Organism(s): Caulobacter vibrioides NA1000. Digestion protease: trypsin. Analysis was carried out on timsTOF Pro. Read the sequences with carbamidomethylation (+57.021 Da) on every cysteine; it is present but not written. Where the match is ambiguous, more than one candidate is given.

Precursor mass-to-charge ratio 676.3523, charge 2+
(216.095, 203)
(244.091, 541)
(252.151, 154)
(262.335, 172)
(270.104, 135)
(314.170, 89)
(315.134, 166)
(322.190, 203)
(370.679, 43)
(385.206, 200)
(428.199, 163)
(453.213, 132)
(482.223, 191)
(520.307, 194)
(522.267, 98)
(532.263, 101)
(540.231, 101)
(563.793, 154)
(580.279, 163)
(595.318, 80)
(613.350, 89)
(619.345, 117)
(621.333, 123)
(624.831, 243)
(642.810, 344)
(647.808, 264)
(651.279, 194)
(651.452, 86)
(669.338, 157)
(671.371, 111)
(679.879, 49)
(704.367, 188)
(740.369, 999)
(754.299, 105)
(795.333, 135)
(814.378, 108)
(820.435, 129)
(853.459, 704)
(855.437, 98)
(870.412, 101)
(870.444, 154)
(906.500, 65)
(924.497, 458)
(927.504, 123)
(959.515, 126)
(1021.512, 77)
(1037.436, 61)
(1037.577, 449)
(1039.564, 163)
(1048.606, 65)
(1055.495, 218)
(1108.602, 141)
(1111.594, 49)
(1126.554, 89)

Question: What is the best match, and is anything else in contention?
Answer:
1. NEALAIAHEEVR | near certain

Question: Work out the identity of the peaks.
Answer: 740.369 [y6], 853.459 [y7], 244.091 [b2], 924.497 [y8], 1037.577 [y9], 216.095 [a2], 322.190 [int(IAH)], 482.223 [b5-NH3], 315.134 [b3], 580.279 [b11-H2O(2+)], 669.338 [y5], 1108.602 [y10], 820.435 [b8], 532.263 [y4], 314.170 [int(EAL)], 595.318 [b6-NH3]

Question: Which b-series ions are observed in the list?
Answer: b2, b3 and b8.